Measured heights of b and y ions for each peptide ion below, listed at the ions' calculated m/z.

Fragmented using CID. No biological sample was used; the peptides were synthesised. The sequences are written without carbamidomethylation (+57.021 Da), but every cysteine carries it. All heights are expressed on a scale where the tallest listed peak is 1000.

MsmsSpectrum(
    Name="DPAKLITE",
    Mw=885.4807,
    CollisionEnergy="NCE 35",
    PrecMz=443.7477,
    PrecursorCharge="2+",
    peak_list=[(739.435,650,"b7"),(674.408,420,"y6"),(638.387,1000,"b6"),(603.371,260,"y5"),(525.303,110,"b5"),(475.276,130,"y4"),(412.219,190,"b4"),(386.234,340,"y7^2+"),(370.221,180,"b7^2+"),(362.192,60,"y3"),(337.708,10,"y6^2+"),(284.124,180,"b3"),(263.155,20,"b5^2+"),(249.108,980,"y2"),(213.087,160,"b2"),(148.060,310,"y1")]
)

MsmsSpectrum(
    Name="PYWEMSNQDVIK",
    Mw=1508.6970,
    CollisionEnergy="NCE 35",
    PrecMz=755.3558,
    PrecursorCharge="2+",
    peak_list=[(1412.651,111,"y11"),(1363.599,278,"b11"),(1250.515,861,"b10"),(1249.588,1000,"y10"),(1151.446,167,"b9"),(1063.509,611,"y9"),(1036.419,111,"b8"),(934.466,917,"y8"),(908.361,56,"b7"),(803.426,806,"y7"),(794.318,139,"b6"),(716.394,528,"y6"),(707.286,444,"b5"),(602.351,194,"y5"),(576.245,528,"b4"),(532.258,111,"y9^2+"),(474.292,167,"y4"),(467.737,56,"y8^2+"),(447.203,278,"b3"),(402.217,28,"y7^2+"),(359.265,139,"y3"),(358.701,56,"y6^2+"),(261.123,222,"b2"),(260.197,167,"y2")]
)

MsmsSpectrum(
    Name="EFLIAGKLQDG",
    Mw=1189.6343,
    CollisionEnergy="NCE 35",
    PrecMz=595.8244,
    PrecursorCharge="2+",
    peak_list=[(1000.583,180,"b9"),(914.531,140,"y9"),(872.524,70,"b8"),(801.446,400,"y8"),(759.440,70,"b7"),(688.362,1000,"y7"),(631.345,40,"b6"),(617.325,800,"y6"),(574.324,370,"b5"),(560.304,130,"y5"),(558.308,170,"b10^2+"),(531.303,60,"y10^2+"),(503.286,230,"b4"),(500.795,100,"b9^2+"),(457.769,200,"y9^2+"),(436.766,30,"b8^2+"),(432.209,50,"y4"),(401.227,30,"y8^2+"),(390.202,250,"b3"),(344.685,10,"y7^2+"),(319.125,40,"y3"),(277.118,120,"b2"),(191.066,50,"y2")]
)

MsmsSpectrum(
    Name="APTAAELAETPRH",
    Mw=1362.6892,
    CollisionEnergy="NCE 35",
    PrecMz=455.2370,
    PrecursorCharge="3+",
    peak_list=[(854.425,57,"b9"),(823.442,14,"y7"),(725.383,57,"b8"),(710.358,86,"y6"),(654.346,114,"b7"),(646.833,157,"y12^2+"),(639.321,500,"y5"),(604.817,71,"b12^2+"),(598.307,1000,"y11^2+"),(547.783,271,"y10^2+"),(541.262,71,"b6"),(512.265,243,"y9^2+"),(510.278,200,"y4"),(476.746,100,"y8^2+"),(412.219,129,"b5"),(409.231,386,"y3"),(355.683,114,"y6^2+"),(341.182,57,"b4"),(320.164,43,"y5^2+"),(312.178,29,"y2"),(270.145,43,"b3"),(255.643,114,"y4^2+"),(205.119,29,"y3^2+"),(169.097,114,"b2"),(156.593,43,"y2^2+"),(156.077,43,"y1")]
)

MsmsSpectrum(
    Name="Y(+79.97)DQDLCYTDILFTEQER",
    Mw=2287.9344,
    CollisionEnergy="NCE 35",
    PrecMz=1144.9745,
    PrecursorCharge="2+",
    peak_list=[(1985.787,20,"b15"),(1857.729,30,"b14"),(1802.827,60,"y14"),(1728.686,50,"b13"),(1687.800,60,"y13"),(1627.639,310,"b12"),(1574.716,490,"y12"),(1480.570,390,"b11"),(1414.685,340,"y11"),(1367.486,390,"b10"),(1254.402,100,"b9"),(1251.622,330,"y10"),(1150.574,50,"y9"),(1038.327,120,"b7"),(1035.547,190,"y8"),(1023.460,20,"y16^2+"),(965.946,100,"y15^2+"),(922.463,910,"y7"),(875.264,120,"b6"),(844.403,20,"y13^2+"),(809.379,1000,"y6"),(715.233,130,"b5"),(662.310,540,"y5"),(602.149,50,"b4"),(561.263,140,"y4"),(487.122,40,"b3"),(432.220,90,"y3"),(359.064,10,"b2")]
)

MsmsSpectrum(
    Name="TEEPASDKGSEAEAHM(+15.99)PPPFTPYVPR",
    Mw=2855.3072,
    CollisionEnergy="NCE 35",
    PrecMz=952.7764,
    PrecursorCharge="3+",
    peak_list=[(1686.691,90,"b16"),(1539.656,40,"b15"),(1454.725,10,"y12"),(1402.597,70,"b14"),(1341.605,10,"b25^2+"),(1331.560,50,"b13"),(1317.666,70,"y11"),(1313.616,30,"y24^2+"),(1293.079,60,"b24^2+"),(1249.094,90,"y23^2+"),(1243.544,20,"b23^2+"),(1202.517,10,"b12"),(1200.568,30,"y22^2+"),(1170.631,1000,"y10"),(1165.050,30,"y21^2+"),(1162.013,10,"b22^2+"),(1131.480,20,"b11"),(1121.533,70,"y20^2+"),(1113.486,30,"b21^2+"),(1073.578,100,"y9"),(1064.020,100,"y19^2+"),(1062.963,20,"b20^2+"),(1002.437,20,"b10"),(999.973,50,"y18^2+"),(976.525,100,"y8"),(971.462,20,"y17^2+"),(940.902,100,"b18^2+"),(927.946,10,"y16^2+"),(915.405,40,"b9"),(892.376,40,"b17^2+"),(879.472,40,"y7"),(863.424,50,"y15^2+"),(843.849,600,"b16^2+"),(827.906,40,"y14^2+"),(770.332,200,"b15^2+"),(763.385,60,"y13^2+"),(732.404,50,"y6"),(730.289,30,"b7"),(727.866,60,"y12^2+"),(701.802,20,"b14^2+"),(666.284,10,"b13^2+"),(659.337,40,"y11^2+"),(631.356,90,"y5"),(615.262,20,"b6"),(585.819,300,"y10^2+"),(537.293,120,"y9^2+"),(528.230,30,"b5"),(488.766,20,"y8^2+"),(457.193,10,"b4"),(371.240,10,"y3"),(360.140,20,"b3")]
)

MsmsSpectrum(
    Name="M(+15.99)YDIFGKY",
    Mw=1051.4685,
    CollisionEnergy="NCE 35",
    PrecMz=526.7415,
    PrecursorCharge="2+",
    peak_list=[(905.440,20,"y7"),(871.402,1000,"b7"),(743.307,80,"b6"),(742.377,150,"y6"),(686.285,90,"b5"),(627.350,60,"y5"),(539.217,70,"b4"),(514.266,180,"y4"),(453.224,180,"y7^2+"),(436.205,1000,"b7^2+"),(426.133,120,"b3"),(367.198,150,"y3"),(311.106,90,"b2"),(310.176,30,"y2"),(182.081,420,"y1")]
)

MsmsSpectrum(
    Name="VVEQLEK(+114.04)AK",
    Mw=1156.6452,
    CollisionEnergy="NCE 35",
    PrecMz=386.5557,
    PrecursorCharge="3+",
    peak_list=[(702.414,60,"y5"),(698.372,30,"b6"),(589.330,280,"y4"),(569.329,160,"b5"),(529.796,340,"y8^2+"),(506.277,20,"b8^2+"),(480.261,710,"y7^2+"),(470.759,1000,"b7^2+"),(460.288,530,"y3"),(456.245,300,"b4"),(415.740,50,"y6^2+"),(351.711,90,"y5^2+"),(328.187,50,"b3"),(295.169,30,"y4^2+"),(230.648,30,"y3^2+"),(218.150,120,"y2"),(199.144,330,"b2"),(147.113,50,"y1")]
)

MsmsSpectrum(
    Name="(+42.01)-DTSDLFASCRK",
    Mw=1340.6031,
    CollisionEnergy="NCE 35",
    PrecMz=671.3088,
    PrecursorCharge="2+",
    peak_list=[(1195.505,30,"b10"),(1083.525,20,"y9"),(996.493,70,"y8"),(881.466,110,"y7"),(792.341,30,"b7"),(768.382,370,"y6"),(721.304,70,"b6"),(621.314,400,"y5"),(592.790,1000,"y10^2+"),(574.235,150,"b5"),(550.277,240,"y4"),(542.266,60,"y9^2+"),(498.750,50,"y8^2+"),(463.245,60,"y3"),(461.151,120,"b4"),(441.237,220,"y7^2+"),(384.695,30,"y6^2+"),(346.124,10,"b3"),(311.160,10,"y5^2+"),(303.214,10,"y2"),(259.092,30,"b2")]
)

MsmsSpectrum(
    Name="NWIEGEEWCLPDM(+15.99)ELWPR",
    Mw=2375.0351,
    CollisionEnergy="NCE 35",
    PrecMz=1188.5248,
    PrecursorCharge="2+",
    peak_list=[(1962.836,30,"y15"),(1918.799,70,"b15"),(1833.793,60,"y14"),(1805.715,20,"b14"),(1776.772,10,"y13"),(1676.672,10,"b13"),(1647.729,80,"y12"),(1529.637,10,"b12"),(1518.687,160,"y11"),(1414.610,10,"b11"),(1332.608,260,"y10"),(1317.557,330,"b10"),(1204.473,50,"b9"),(1172.577,200,"y9"),(1131.503,40,"y17^2+"),(1059.493,1000,"y8"),(1044.442,80,"b8"),(1038.464,90,"y16^2+"),(981.922,20,"y15^2+"),(962.440,20,"y7"),(888.890,10,"y13^2+"),(858.363,50,"b7"),(847.413,50,"y6"),(729.320,20,"b6"),(700.378,30,"y5"),(571.335,30,"y4"),(543.256,20,"b4"),(458.251,90,"y3"),(414.214,30,"b3")]
)